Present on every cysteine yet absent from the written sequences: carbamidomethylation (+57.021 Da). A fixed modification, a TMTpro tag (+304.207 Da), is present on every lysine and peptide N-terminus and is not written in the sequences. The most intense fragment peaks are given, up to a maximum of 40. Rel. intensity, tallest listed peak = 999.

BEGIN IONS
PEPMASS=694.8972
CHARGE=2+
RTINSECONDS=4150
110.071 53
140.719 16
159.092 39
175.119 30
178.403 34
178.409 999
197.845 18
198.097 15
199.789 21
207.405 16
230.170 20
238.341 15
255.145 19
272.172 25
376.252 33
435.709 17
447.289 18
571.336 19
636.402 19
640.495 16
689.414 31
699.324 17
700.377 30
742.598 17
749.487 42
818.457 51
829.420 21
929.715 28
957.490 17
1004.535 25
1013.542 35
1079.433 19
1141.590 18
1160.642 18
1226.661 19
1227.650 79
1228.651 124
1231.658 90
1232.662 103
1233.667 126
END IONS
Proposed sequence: AALEEWLPR
Match probability: 99%
Alternative assignments: none close
Mods: only the fixed ones | Formula: C58[13C]7H102N14[15N]2O17 | Calculated monoisotopic mass: 1387.7784 Da | Intensity explained: 16% | Cleavages seen: 8 of 8 | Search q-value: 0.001 | Protein's organism: Homo sapiens | Measured neutral mass: 1387.780 Da | Residues whose order the peaks leave open: none
Fragment annotation:
175.119	y1
272.172	y2
571.336	y4
700.377	y5
829.420	y6
1013.542	y8
376.252	b1
447.289	b2
689.414	b4
818.457	b5
1004.535	b6
255.145	y2-NH3
159.092	immonium W

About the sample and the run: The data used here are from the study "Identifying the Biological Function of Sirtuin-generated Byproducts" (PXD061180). The origin of the sample is Homo sapiens. Experimental condition: strain: HCT116; material: cell lysate; extract: soluble fraction after 48-58 °C heat gradient; multiplexed treatments: water control, O-acetyl-ADP-ribose, ADP-ribose, nicotinamide, NAD, AMP (1 mM each). The protease used was trypsin. Mass spectrometer: Orbitrap Fusion Lumos. Fragmentation method: HCD.